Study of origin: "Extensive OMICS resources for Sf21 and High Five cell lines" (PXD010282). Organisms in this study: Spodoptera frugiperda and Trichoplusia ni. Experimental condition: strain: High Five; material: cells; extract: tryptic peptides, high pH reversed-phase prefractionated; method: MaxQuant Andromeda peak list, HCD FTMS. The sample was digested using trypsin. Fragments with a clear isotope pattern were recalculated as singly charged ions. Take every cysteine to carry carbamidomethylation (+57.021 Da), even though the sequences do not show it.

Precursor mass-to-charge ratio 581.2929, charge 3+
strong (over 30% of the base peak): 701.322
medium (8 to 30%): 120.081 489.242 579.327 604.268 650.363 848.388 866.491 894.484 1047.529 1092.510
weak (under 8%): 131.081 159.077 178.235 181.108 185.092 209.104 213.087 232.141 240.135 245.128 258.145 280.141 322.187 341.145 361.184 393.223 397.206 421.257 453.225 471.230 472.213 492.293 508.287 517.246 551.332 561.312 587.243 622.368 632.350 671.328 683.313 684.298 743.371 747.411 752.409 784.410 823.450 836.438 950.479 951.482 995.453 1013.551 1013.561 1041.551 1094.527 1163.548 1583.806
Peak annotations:
* 232.14 = y2 +GR
* 361.18 = y3 +E
* 489.24 = y4 +Q
* 245.13 = y4^2
* 604.27 = y5 +D
* 701.32 = y6 +P
* 848.39 = y7 +F
* 995.45 = y8 +F
* 1092.51 = y9 +P
* 1163.55 = y10 +A
* 1583.81 = y14
* 159.08 = b2 +AS
* 258.15 = b3 +V
* 579.33 = b6 +LAH
* 650.36 = b7 +A
* 747.41 = b8 +P
* 894.48 = b9 +F
* 1041.55 = b10 +F
* 471.23 = y4-H2O
* 472.21 = y4-NH3
* 587.24 = y5-NH3
* 683.31 = y6-H2O
* 684.30 = y6-NH3
* 240.14 = b3-H2O
* 561.31 = b6-H2O
* 632.35 = b7-H2O
* 131.08 = a2
* 551.33 = a6
* 622.37 = a7
* 866.49 = a9
* 1013.56 = a10
* 181.11 = internal AH-CO
* 185.09 = internal PD-CO
* 209.10 = internal AH
* 213.09 = internal PD
* 280.14 = internal AHA
* 322.19 = internal LAH
* 341.15 = internal PDQ
* 393.22 = internal LAHA
* 421.26 = internal VLAH
* 453.23 = internal HAPF
* 120.08 = imm. F
Likeliest peptide: ASVLAHAPFFPDQEGR [99%]
Mods: none
Elemental formula: C79H116N22O23
Monoisotopic mass: 1740.8584 Da
Bonds covered: 11 of 15
Protein match: Dipeptidyl peptidase 9 isoform X1 (LOC113505436, A0A7E5WSV8)
Residues whose order the peaks leave open: A1-S2, L4-H6, G15-R16